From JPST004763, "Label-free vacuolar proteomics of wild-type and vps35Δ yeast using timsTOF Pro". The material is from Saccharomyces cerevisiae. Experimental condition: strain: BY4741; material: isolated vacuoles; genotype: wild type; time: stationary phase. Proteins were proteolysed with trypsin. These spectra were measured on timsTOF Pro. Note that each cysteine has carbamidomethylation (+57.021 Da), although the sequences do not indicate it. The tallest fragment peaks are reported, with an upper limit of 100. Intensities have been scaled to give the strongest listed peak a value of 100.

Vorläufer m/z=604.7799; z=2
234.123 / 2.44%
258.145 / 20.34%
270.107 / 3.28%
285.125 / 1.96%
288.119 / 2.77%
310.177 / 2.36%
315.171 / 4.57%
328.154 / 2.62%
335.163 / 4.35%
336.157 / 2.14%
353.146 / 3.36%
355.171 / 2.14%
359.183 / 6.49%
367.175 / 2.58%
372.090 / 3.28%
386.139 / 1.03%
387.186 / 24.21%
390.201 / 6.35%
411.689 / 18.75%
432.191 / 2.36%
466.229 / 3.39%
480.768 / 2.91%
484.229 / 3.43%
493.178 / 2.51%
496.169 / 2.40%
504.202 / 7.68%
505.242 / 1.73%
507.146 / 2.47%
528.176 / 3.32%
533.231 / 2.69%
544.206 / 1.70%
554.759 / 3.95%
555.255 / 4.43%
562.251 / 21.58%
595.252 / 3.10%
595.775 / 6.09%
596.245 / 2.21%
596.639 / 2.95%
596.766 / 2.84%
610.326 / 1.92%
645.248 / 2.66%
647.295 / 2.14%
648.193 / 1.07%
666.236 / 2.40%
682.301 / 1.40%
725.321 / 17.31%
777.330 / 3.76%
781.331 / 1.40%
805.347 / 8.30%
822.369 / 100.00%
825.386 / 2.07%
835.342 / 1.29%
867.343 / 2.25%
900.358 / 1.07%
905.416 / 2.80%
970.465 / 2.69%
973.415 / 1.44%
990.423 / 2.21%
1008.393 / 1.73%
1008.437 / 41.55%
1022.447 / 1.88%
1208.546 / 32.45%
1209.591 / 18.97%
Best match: TVGEPYGDQSR (prob. 0.99)
Elemental formula: C50H77N15O20 | Calculated mass: 1207.5469 Da | Share of listed intensity explained: 66% | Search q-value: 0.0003 | Taxon: Saccharomyces cerevisiae | Observed mass: 1207.545 Da
Peaks accounted for: 822.369 = y7, 1008.437 = y9, 1208.546 = precursor, 387.186 = b4, 562.251 = y5, 258.145 = b3, 411.689 = y7^2, 725.321 = y6, 805.347 = y7-17, 595.775 = precursor-18^2, 466.229 = b5-18, 990.423 = y9-18, 647.295 = b6, 505.242 = y4